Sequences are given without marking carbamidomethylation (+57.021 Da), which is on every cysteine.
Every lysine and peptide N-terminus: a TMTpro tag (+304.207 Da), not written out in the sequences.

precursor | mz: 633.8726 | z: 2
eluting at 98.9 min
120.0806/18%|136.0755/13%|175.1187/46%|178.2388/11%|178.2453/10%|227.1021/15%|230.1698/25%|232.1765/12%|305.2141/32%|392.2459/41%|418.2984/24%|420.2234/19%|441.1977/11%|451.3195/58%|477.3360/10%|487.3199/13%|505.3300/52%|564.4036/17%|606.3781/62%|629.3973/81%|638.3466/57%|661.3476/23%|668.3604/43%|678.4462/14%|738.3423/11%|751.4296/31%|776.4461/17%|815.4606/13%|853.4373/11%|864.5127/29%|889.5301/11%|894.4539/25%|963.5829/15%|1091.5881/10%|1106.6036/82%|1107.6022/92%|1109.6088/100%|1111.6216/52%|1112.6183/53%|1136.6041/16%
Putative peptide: FADLLVER
Probability correct: 99%
PTMs: only the fixed ones; Theoretical neutral mass: 1265.7304 Da; Precursor mass error: +0.2 ppm; Intensity explained: 25%; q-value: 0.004; Source protein: Tetratricopeptide repeat protein 28 (TTC28, Q96AY4); Observed mass: 1265.731 Da; Cleavage: one end was not made by the enzyme; Stretches of unproven order: A2-D3
Fragment ions: 120.08 = immonium F, 175.12 = y1, 305.21 = cleaved tag, 629.40 = y5, 638.35 = b3, 751.43 = b4, 815.46 = y7, 864.51 = b5, 963.58 = b6

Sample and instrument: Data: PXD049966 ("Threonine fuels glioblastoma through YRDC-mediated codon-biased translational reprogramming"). The material is from Homo sapiens. Cell pellets lysed in NP-40 buffer with protease and phosphatase inhibitors; 50 µg protein trypsin-digested, TMTpro labelled, fractionated, and analysed on an Orbitrap Fusion Lumos with MS2 acquisition. Peptides were generated by digestion with trypsin. Acquisition details: instrument Orbitrap Fusion Lumos, fragmentation HCD.